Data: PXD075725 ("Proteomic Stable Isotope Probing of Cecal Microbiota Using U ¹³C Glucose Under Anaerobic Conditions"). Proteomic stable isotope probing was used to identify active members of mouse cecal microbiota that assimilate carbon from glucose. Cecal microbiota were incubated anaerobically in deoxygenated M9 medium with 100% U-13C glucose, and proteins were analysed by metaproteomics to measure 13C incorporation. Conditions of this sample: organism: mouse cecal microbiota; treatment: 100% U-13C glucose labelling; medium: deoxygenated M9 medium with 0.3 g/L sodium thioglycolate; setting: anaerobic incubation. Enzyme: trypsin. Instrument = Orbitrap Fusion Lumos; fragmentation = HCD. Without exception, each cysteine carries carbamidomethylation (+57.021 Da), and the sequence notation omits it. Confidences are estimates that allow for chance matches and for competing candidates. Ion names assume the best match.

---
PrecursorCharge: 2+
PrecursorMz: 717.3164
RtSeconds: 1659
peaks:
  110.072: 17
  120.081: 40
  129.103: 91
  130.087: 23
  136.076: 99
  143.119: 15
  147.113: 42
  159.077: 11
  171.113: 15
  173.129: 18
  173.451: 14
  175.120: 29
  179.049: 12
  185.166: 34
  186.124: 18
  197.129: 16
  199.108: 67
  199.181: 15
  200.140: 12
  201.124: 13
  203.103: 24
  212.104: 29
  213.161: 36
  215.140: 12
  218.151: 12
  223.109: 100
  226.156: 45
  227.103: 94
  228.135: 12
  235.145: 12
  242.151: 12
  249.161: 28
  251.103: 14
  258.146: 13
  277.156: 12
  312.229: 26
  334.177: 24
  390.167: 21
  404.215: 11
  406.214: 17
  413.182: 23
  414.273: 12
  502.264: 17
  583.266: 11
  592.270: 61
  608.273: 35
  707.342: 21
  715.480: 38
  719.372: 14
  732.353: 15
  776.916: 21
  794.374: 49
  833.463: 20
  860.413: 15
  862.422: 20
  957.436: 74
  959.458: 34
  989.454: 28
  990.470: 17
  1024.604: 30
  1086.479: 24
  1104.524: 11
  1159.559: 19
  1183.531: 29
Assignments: 129.103 -> y1-H2O+, 130.087 -> y1-NH3+, 136.076 -> immonium Y, 147.113 -> y1+, 223.109 -> a2+, 251.103 -> b2+, 390.167 -> int. YPE, 406.214 -> y3+, 583.266 -> y10-H2O++, 592.270 -> y10++, 608.273 -> y5+, 707.342 -> y6+, 794.374 -> y7+, 957.436 -> y8+, 1086.479 -> y9+, 1183.531 -> y10+
Leading candidate: SYPEYSVSDCVK, probability 0.99
Elemental formula: C62H92N14O23S
Theoretical neutral mass: 1432.6180 Da
Precursor mass error: +0.1 ppm
Share of listed intensity explained: 40%
Backbone bonds with an ion: 8 of 11
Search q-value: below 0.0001